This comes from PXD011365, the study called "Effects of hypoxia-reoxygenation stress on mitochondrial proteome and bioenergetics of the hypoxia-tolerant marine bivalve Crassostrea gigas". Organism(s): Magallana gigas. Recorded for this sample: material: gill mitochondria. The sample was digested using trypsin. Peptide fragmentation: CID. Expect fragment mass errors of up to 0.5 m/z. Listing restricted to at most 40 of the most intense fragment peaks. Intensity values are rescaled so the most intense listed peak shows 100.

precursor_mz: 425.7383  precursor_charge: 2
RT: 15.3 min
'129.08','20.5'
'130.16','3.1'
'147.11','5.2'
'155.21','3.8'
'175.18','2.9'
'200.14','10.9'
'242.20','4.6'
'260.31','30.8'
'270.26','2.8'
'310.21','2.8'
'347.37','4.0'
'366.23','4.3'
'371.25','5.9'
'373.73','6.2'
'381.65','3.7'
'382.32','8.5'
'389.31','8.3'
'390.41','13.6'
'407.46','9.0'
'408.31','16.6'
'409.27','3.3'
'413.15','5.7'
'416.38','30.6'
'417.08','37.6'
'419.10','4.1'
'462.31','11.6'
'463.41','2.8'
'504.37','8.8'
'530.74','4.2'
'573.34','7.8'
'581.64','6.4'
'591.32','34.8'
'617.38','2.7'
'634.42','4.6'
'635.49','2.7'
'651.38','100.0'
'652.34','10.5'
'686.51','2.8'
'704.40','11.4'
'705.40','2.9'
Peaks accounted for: y1+ +K = 147.11; y2+ +L = 260.31; y3+ +E = 389.31; y4+ +D = 504.37; y5+ +F = 651.38; y6++ +K = 390.41; b2+ +AK = 200.14; b3+ +F = 347.37; b4+ +D = 462.31; b5+ +E = 591.32; b6+ +L = 704.40; y1-H2O+ = 129.08; y2-H2O+ = 242.20; y3-H2O+ = 371.25; y5-NH3+ = 634.42; b5-H2O+ = 573.34; b6-H2O+ = 686.51; p-H2O++ = 417.08; b4+ isotope = 463.41; y5+ isotope = 652.34; b6+ isotope = 705.40
Matches:
* AKFDELK (high, 90%)
Mods: none; Formula: C39H63N9O12; Precursor mass error: +2.9 ppm; Intensity explained: 73%; Bond coverage: 6 of 6; Order taken from the database: none